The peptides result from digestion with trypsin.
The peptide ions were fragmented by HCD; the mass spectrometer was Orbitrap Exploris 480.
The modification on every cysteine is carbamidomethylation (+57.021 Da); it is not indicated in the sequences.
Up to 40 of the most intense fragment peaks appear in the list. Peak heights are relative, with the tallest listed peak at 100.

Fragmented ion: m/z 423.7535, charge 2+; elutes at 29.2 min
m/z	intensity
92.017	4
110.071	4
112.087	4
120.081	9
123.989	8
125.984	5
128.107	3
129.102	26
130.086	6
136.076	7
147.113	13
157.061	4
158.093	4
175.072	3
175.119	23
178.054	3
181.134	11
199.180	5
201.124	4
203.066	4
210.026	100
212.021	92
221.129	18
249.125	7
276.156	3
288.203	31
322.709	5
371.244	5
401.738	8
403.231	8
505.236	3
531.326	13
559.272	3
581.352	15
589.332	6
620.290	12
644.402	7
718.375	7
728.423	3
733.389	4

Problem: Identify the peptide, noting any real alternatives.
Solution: TFARPVR (90%)

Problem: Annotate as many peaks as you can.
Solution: 175.119 y1; 371.244 y3; 249.125 b2; 158.093 y1-NH3; 581.352 y5-NH3; 728.423 y6-NH3; 221.129 a2; 112.087 immonium R-NH3; 120.081 immonium F

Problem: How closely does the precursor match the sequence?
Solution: Calculation gives m/z 423.7509, hence an error of +6.2 ppm.

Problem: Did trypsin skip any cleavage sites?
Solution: Missed sites: 0.

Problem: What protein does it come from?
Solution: ATP synthase subunit b (Q2F5T4), residues 36 to 42.